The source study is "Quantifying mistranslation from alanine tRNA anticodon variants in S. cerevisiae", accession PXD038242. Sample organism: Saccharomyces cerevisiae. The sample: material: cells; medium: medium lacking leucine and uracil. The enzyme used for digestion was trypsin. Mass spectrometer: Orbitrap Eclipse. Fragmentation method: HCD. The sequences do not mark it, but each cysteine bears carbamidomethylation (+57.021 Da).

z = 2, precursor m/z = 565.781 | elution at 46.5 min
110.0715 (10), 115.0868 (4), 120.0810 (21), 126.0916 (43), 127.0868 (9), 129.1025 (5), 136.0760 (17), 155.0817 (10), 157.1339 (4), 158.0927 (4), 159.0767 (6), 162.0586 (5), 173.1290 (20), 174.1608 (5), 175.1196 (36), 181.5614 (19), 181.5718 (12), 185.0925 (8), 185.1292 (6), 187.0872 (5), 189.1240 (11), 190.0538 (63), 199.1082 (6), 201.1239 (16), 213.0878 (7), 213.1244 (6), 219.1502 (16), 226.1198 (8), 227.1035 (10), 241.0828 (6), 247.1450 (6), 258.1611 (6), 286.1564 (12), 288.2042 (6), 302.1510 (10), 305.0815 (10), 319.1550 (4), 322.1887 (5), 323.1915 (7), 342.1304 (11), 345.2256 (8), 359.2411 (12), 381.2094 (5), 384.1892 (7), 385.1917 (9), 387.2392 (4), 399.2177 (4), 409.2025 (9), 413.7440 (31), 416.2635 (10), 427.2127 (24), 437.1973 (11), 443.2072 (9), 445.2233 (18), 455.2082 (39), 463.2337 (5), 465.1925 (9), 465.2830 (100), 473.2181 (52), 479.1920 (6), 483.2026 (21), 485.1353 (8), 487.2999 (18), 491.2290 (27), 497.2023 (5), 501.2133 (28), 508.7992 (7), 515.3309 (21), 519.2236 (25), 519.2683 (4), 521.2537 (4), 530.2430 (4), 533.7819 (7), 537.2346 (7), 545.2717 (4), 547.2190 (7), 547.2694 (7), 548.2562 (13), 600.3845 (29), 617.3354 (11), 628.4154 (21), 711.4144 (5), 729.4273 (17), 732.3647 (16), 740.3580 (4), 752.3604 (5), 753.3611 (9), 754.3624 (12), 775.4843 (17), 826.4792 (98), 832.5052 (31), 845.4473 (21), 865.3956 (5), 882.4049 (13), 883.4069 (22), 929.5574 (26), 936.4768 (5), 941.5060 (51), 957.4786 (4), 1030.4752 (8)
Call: [Acetyl]-M[Oxidation]DPELQAIR
Confidence: near certain, 99%
Modified residues: acetylation on the N-terminus and oxidation on M1; Formula: C47H79N13O17S; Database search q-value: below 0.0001; Species: Saccharomyces cerevisiae; Measured neutral mass: 1129.547 Da
Ion assignments: [(175.1196, "y1+"), (288.2042, "y2+"), (359.2411, "y3+"), (487.2999, "y4+"), (600.3845, "y5+"), (729.4273, "y6+"), (826.4792, "y7+"), (413.7440, "y7++"), (941.5060, "y8+"), (190.0538, "b1+"), (305.0815, "b2+"), (158.0927, "y1-NH3+"), (711.4144, "y6-H2O+"), (241.0828, "b2-CH4SO+"), (162.0586, "a1+"), (533.7819, "precursor-CH4SO++"), (342.1304, "int(DPE)")]